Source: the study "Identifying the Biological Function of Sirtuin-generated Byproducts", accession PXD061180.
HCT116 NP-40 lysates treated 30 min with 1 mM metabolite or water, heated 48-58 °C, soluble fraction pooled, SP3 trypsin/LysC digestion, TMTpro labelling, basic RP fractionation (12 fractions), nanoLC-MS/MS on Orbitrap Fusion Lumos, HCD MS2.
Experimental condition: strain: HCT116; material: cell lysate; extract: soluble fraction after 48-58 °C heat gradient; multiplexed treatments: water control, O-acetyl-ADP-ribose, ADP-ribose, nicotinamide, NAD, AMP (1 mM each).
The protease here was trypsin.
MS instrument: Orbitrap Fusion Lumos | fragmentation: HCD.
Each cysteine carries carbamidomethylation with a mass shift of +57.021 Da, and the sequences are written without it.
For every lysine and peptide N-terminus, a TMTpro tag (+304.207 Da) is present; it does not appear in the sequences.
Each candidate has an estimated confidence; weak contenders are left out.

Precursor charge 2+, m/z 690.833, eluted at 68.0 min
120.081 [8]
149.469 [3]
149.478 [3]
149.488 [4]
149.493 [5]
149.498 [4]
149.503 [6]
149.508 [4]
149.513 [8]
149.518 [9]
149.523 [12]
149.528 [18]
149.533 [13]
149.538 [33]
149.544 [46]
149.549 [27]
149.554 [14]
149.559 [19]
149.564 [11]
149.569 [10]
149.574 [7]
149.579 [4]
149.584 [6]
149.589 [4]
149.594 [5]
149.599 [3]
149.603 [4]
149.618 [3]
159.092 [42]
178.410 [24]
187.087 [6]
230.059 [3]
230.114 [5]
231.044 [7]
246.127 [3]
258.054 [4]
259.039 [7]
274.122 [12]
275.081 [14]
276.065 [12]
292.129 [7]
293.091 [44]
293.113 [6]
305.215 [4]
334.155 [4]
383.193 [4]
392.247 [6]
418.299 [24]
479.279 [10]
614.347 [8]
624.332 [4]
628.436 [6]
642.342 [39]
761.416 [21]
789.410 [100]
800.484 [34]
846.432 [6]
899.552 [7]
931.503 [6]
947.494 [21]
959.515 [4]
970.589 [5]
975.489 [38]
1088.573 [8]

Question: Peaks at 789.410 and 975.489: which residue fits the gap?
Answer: The gap comes to 186.079. The residue that fits is tryptophan (W), residue mass 186.079.

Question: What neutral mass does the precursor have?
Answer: 1379.651 Da; that is (m/z − 1.00728) times 2.

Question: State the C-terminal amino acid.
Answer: Asparagine (N).

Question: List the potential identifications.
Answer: {"SSYFWLCN": 0.98}

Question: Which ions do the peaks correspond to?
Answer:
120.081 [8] immonium F
149.469 [3] ?
149.478 [3] ?
149.488 [4] ?
149.493 [5] ?
149.498 [4] ?
149.503 [6] ?
149.508 [4] ?
149.513 [8] ?
149.518 [9] ?
149.523 [12] ?
149.528 [18] ?
149.533 [13] ?
149.538 [33] ?
149.544 [46] ?
149.549 [27] ?
149.554 [14] ?
149.559 [19] ?
149.564 [11] ?
149.569 [10] ?
149.574 [7] ?
149.579 [4] ?
149.584 [6] ?
149.589 [4] ?
149.594 [5] ?
149.599 [3] ?
149.603 [4] ?
149.618 [3] ?
159.092 [42] immonium W
178.410 [24] ?
187.087 [6] ?
230.059 [3] ?
230.114 [5] ?
231.044 [7] ?
246.127 [3] ?
258.054 [4] ?
259.039 [7] ?
274.122 [12] ?
275.081 [14] y_2-H2O
276.065 [12] y_2-NH3
292.129 [7] ?
293.091 [44] y_2
293.113 [6] ?
305.215 [4] whole tag
334.155 [4] ?
383.193 [4] ?
392.247 [6] b_1
418.299 [24] ?
479.279 [10] b_2
614.347 [8] a_3
624.332 [4] b_3-H2O
628.436 [6] ?
642.342 [39] b_3
761.416 [21] a_4
789.410 [100] b_4
800.484 [34] ?
846.432 [6] ?
899.552 [7] ?
931.503 [6] ?
947.494 [21] a_5
959.515 [4] ?
970.589 [5] ?
975.489 [38] b_5
1088.573 [8] b_6

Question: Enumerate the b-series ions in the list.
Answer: b1, b2, b3, b4, b5 and b6.

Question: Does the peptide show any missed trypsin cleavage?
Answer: Missed cleavages: none.

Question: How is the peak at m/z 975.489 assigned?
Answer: The peak at m/z 975.489 is the ion b_5, which here means the first 5 residues (SSYFW), charge 1+.